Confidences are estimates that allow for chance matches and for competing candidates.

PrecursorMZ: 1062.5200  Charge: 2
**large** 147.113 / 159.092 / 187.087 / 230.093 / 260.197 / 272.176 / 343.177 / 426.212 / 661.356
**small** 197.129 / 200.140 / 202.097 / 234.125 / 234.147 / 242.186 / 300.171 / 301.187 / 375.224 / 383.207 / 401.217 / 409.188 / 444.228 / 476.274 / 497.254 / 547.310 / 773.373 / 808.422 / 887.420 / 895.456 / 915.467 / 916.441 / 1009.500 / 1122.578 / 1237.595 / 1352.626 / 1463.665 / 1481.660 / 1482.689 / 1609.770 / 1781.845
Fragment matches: 147.113: y_1 | 260.197: y_2 | 375.224: y_3 | 476.274: y_4 | 547.310: y_5 | 661.356: y_6 | 808.422: y_7 | 895.456: y_8 | 1009.500: y_9 | 1122.578: y_10 | 1237.595: y_11 | 1352.626: y_12 | 1481.660: y_13 | 1609.770: y_14 | 1781.845: y_16 | 230.093: b_1 | 343.177: b_2 | 444.228: b_3 | 887.420: b_7 | 1463.665: b_12 | 242.186: y_2-H2O | 426.212: b_3-H2O | 497.254: b_4-H2O | 202.097: a_1 | 200.140: int. AK | 301.187: int. TAK | 159.092: Imm-W
Plausible peptides: {"[Carbamyl]-WITAKEDDLNSFNATDLK": "secure"}
Modified residues: carbamylation on the N-terminus | Molecular formula: C93H142N24O33 | Calculated mass: 2123.0171 Da | Mass error: +3.9 ppm | Protein match: Leukotriene A-4 hydrolase (LTA4H, P09960) | Protein positions: 476-493 | Neutral mass: 2123.025 Da

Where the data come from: This one is from Homo sapiens. Experimental condition: material: lung tissue; clinical group: lung squamous cell carcinoma tumor; method: label-free LC-MS/MS, Q Exactive, basic reversed-phase fractionation; fraction: bRPLC fraction 05. Peptides were generated by digestion with trypsin. Fragmentation was carried out by HCD.